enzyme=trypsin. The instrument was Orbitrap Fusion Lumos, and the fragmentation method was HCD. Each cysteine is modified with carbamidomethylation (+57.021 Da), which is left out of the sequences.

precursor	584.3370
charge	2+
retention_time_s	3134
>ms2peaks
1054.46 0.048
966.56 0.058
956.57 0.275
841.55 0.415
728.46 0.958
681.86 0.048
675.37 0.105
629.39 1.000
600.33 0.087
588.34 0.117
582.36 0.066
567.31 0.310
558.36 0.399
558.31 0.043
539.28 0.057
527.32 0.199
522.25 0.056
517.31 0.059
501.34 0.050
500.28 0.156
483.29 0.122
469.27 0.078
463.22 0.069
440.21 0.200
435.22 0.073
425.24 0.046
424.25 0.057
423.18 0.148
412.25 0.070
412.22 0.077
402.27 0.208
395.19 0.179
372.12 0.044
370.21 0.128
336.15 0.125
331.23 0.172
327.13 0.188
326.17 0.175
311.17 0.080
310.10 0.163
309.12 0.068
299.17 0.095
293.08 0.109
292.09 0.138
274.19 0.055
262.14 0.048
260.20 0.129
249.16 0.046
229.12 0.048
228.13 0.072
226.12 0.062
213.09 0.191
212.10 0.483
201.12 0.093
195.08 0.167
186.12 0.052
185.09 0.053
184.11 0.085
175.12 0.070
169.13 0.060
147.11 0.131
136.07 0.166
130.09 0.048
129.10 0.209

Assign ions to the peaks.
147.11 → y1
260.20 → y2
331.23 → y3
402.27 → y4
501.34 → y5
558.36 → y6
629.39 → y7
728.46 → y8
841.55 → y9
956.57 → y10
527.32 → y11 2+
212.10 → b2
327.13 → b3
440.21 → b4
539.28 → b5
129.10 → y1-H2O
130.09 → y1-NH3
195.08 → b2-NH3
309.12 → b3-H2O
310.10 → b3-NH3
423.18 → b4-NH3
522.25 → b5-NH3
184.11 → a2
412.22 → a4
185.09 → int(PD-CO)
201.12 → int(DI-CO)
213.09 → int(PD)
228.13 → int(VAG)
229.12 → int(DI)
299.17 → int(AGVA)
326.17 → int(PDI)
425.24 → int(PDIV)

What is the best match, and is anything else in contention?
NPDIVAGVAALK - 99%